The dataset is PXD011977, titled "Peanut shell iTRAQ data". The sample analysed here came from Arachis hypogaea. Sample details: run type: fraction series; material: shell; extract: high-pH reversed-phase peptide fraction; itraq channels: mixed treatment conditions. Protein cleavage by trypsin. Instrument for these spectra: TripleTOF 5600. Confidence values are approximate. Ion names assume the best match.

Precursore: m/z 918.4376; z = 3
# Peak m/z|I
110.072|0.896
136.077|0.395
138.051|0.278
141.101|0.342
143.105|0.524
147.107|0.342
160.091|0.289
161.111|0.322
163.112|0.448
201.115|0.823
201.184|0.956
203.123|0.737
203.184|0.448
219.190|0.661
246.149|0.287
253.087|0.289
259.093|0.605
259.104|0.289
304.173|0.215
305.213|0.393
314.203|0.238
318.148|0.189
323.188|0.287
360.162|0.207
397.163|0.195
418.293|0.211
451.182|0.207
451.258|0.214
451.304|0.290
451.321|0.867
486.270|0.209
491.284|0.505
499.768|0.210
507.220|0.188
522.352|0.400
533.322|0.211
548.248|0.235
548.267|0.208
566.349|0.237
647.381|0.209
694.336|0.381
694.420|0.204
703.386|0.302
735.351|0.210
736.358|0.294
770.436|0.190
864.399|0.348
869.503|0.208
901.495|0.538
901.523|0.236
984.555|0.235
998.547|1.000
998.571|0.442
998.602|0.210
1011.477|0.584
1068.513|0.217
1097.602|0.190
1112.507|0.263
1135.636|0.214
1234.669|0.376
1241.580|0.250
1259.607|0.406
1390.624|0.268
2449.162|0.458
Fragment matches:
451.321	y1
566.349	y2
703.386	y3
901.495	y5
451.258	y5(2+)
998.547	y6
499.768	y6(2+)
1135.636	y7
491.284	b1
735.351	b3
864.399	b4
1011.477	b5
1112.507	b6
1259.607	b7
1390.624	b8
1241.580	b7-H2O
360.162	MLD internal
507.220	FMLD internal
548.248	PPTHD internal
110.072	imm. H
305.213	cleaved tag
Peptide call: (itraq8)-WEDEFTFMLDHPPTHDK(itraq8) (near certain)
Formula: C112[13C]14H181N29[15N]2O36S; Monoisotopic mass: 2752.3417 Da; Intensity explained: 36%; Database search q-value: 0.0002; Protein match: Synaptotagmin (Ahy_A03g016421, A0A445E374); Species: Arachis hypogaea; Observed mass: 2752.291 Da; Residues the ladder does not order: E2-D3, L9-D10, P13-T14